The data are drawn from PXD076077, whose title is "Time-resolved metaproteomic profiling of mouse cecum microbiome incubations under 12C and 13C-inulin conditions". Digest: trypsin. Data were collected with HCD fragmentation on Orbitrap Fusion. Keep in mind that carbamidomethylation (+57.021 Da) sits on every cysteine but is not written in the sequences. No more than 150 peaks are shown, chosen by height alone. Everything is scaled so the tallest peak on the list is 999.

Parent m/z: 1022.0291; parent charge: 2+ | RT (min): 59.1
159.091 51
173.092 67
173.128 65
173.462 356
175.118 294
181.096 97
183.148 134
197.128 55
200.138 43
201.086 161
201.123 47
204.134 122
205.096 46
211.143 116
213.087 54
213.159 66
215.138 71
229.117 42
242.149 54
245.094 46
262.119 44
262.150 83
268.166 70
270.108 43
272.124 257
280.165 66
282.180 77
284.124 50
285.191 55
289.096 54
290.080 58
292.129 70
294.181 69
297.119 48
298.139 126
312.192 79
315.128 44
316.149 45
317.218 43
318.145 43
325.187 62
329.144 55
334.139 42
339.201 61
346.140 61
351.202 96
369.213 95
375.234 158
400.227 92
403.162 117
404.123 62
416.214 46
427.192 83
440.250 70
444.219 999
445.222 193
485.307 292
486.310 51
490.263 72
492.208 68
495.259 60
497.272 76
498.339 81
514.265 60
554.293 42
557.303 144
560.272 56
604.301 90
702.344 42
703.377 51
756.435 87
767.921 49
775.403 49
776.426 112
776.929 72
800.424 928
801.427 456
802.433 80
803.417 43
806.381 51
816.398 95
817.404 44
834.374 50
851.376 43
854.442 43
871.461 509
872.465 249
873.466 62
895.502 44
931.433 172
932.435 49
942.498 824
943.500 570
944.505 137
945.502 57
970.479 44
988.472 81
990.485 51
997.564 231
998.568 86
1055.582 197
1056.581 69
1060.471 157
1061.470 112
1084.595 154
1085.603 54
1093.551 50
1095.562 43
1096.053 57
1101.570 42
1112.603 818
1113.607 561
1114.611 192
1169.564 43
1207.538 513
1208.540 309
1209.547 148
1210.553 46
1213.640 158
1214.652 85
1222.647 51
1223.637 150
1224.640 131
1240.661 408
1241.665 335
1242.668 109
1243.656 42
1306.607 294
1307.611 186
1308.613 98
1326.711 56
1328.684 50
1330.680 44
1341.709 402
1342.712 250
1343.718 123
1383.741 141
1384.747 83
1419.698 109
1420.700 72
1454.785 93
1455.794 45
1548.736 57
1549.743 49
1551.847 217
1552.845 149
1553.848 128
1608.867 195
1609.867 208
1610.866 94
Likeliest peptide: AEAYGPITQGIAAPVNDLSR [firm]
Calculated mass: 2042.0433 Da
Bond coverage: 18 of 19
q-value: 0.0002
Order not shown by the fragments: A1-E2
Labelled peaks: {"173.092": "a2", "173.128": "internal LS-CO", "175.118": "y1", "183.148": "internal PI-CO", "197.128": "internal PV", "201.086": "b2", "201.123": "internal LS", "211.143": "internal PI", "215.138": "internal IT", "229.117": "internal DL", "242.149": "internal GIA", "262.150": "y2", "268.166": "internal GPI", "272.124": "b3", "292.129": "internal AYG", "294.181": "internal PIT-H2O", "298.139": "internal DLS-H2O", "312.192": "internal PIT", "316.149": "internal DLS", "318.145": "internal YGP", "329.144": "internal VND", "339.201": "internal AAPV", "369.213": "internal GPIT", "375.234": "y3", "440.250": "internal PITQ", "490.263": "y4", "492.208": "b5", "497.272": "internal PITQG", "604.301": "y5", "702.344": "b7", "703.377": "y6", "767.921": "y15-NH3++", "776.426": "y15++", "776.929": "y15++ isotope", "800.424": "y7", "801.427": "y7 isotope", "802.433": "y7 2nd isotope", "854.442": "y8-NH3", "871.461": "y8", "872.465": "y8 isotope", "873.466": "y8 2nd isotope", "942.498": "y9", "943.500": "y9 isotope", "944.505": "y9 2nd isotope", "945.502": "y9 3rd isotope", "988.472": "b10", "1055.582": "y10", "1056.581": "y10 isotope", "1112.603": "y11", "1113.607": "y11 isotope", "1114.611": "y11 2nd isotope", "1222.647": "y12-H2O", "1223.637": "y12-NH3", "1224.640": "y12-NH3 isotope", "1240.661": "y12", "1241.665": "y12 isotope", "1242.668": "y12 2nd isotope", "1341.709": "y13", "1342.712": "y13 isotope", "1343.718": "y13 2nd isotope", "1454.785": "y14", "1455.794": "y14 isotope", "1551.847": "y15", "1552.845": "y15 isotope", "1553.848": "y15 2nd isotope", "1608.867": "y16", "1609.867": "y16 isotope", "1610.866": "y16 2nd isotope"}